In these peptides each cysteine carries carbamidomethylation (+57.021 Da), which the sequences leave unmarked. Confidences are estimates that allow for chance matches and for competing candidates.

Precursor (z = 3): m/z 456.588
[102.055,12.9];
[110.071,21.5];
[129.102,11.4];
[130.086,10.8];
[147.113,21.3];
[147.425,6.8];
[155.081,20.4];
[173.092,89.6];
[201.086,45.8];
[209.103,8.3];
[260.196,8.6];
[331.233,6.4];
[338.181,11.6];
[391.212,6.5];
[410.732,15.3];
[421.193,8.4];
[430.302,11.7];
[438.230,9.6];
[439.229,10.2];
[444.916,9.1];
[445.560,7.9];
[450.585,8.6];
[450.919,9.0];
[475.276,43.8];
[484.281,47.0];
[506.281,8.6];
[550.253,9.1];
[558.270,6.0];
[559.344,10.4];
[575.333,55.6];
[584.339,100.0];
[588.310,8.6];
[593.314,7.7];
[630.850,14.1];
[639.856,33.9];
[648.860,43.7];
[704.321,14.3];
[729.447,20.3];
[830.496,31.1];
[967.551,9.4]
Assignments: 147.113 -> y1 +K, 260.196 -> y2 +I, 331.233 -> y3 +A, 430.302 -> y4 +V, 559.344 -> y5 +E, 729.447 -> y7 +GL, 830.496 -> y8 +T, 967.551 -> y9 +H, 484.281 -> y9^2, 584.339 -> y11^2 +SI, 648.860 -> y12^2 +E, 201.086 -> b2 +AE, 129.102 -> y1-H2O, 130.086 -> y1-NH3, 475.276 -> y9-H2O^2, 575.333 -> y11-H2O^2, 639.856 -> y12-H2O^2, 173.092 -> a2, 450.585 -> precursor-H2O^3, 338.181 -> int(SIH), 439.229 -> int(SIHT), 102.055 -> imm(E), 110.071 -> imm(H), 450.919 -> precursor-H2O^3 iso1
Best hit: AESIHTGLEVAIK (confidence 0.99)
Modified residues: none
Chemical formula: C60H102N16O20
Theoretical neutral mass: 1366.7456 Da
Share of listed intensity explained: 81%

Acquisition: Sample conditions: run type: standard. Fragmentation method: HCD. Material: synthetic peptides.